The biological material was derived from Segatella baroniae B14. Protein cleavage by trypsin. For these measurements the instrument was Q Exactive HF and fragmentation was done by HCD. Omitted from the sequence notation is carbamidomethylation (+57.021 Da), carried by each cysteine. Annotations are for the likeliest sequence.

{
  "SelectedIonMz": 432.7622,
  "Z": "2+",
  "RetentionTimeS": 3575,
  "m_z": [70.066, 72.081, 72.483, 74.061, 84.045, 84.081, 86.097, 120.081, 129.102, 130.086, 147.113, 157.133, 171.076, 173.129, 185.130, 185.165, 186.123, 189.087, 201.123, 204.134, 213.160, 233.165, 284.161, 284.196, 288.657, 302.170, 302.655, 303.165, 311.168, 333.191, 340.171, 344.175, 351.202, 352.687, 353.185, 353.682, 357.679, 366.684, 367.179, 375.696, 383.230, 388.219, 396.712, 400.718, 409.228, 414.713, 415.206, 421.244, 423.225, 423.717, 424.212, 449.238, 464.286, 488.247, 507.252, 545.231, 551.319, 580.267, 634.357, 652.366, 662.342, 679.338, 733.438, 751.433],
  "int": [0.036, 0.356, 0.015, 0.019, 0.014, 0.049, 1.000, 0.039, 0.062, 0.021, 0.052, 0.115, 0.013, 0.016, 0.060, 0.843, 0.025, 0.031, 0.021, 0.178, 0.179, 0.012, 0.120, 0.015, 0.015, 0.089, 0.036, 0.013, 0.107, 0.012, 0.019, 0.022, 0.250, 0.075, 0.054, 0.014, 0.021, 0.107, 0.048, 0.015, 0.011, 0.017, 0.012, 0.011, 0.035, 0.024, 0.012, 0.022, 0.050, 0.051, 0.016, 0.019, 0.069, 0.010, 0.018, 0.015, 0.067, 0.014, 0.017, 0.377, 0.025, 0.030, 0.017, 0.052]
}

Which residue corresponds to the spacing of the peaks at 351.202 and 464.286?
The spacing comes out at 113.084. That corresponds to leucine or isoleucine (L/I), residue mass 113.084.

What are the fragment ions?
147.113 is y1 +K, 204.134 is y2 +G, 351.202 is y3 +F, 464.286 is y4 +L, 551.319 is y5 +S, 652.366 is y6 +T, 751.433 is y7 +V, 213.160 is b2 +LV, 129.102 is y1-H2O, 130.086 is y1-NH3, 186.123 is y2-H2O, 333.191 is y3-H2O, 634.357 is y6-H2O, 383.230 is b4-H2O, 185.165 is a2, 171.076 is internal TS-H2O, 173.129 is internal VT-CO, 189.087 is internal TS, 201.123 is internal VT, 284.161 is internal TSL-H2O, 302.170 is internal TSL, 449.238 is internal TSLF, 72.081 is imm V, 74.061 is imm T, 84.081 is imm K-NH3, 86.097 is imm L/I, 120.081 is imm F

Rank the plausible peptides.
LVTSLFGK
Assignment confidence: almost certain